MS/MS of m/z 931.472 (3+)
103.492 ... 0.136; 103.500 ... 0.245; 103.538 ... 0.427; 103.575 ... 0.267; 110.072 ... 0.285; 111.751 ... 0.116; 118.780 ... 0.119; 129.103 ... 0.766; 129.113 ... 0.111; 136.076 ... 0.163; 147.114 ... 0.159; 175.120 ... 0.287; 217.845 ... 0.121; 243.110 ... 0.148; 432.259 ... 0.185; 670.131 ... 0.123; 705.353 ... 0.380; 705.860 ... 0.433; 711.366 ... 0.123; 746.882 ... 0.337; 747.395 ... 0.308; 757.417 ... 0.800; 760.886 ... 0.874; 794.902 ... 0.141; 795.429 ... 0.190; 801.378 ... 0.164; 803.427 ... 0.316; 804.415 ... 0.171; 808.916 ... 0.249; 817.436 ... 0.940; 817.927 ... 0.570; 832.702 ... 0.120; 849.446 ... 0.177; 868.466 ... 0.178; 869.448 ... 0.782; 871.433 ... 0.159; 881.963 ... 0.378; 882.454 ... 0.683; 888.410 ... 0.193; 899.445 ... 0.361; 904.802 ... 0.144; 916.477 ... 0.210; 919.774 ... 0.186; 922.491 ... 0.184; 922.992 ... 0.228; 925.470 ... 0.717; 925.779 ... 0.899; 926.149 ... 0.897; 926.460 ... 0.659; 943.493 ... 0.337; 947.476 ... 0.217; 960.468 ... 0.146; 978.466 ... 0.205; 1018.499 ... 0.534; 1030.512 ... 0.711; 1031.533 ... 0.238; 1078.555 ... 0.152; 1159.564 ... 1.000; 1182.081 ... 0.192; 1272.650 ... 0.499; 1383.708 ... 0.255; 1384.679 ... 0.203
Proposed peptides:
1) ADAERAWVKLNEHLESGEPVEGTVR: 90%
Formula: C120H190N36O41
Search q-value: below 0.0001
Protein match: 4-hydroxy-3-methylbut-2-enyl diphosphate reductase (ispH, A0A1M6HHQ0)
Order not fixed by the main ion series: A1-V8, K9-E12, G17-E18, P19-E21, G22-V24
Interpreted peaks:
| m/z | ion |
|---|---|
| 175.120 | y1 |
| 432.259 | y4 |
| 757.417 | y7 |
| 943.493 | y9 |
| 1030.512 | y10 |
| 1159.564 | y11 |
| 1272.650 | y12 |
| 705.353 | y13++ |
| 947.476 | y17++ |
| 899.445 | b8 |
| 1383.708 | b12 |
| 760.886 | b13++ |
| 817.436 | b14++ |
| 881.963 | b15++ |
| 925.470 | b16++ |
| 1018.499 | b18++ |
| 868.466 | y8-H2O |
| 869.448 | y8-NH3 |
| 926.460 | y9-NH3 |
| 808.916 | b14-NH3++ |
| 110.072 | immonium H |
| 129.113 | immonium R |
| 705.860 | y13++ M+1 |

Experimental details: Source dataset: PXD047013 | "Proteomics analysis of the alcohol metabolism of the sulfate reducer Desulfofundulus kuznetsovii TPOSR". This sample is of Desulfofundulus sp. TPOSR origin. Experimental condition: strain: TPOSR (DSM 110707); genome: GCF_011393055.1; material: cells; treatment: lactate (20 mM) as electron donor; time: mid-exponential phase. Proteolytic enzyme: trypsin. Spectra from Orbitrap Exploris 480, fragmentation method HCD.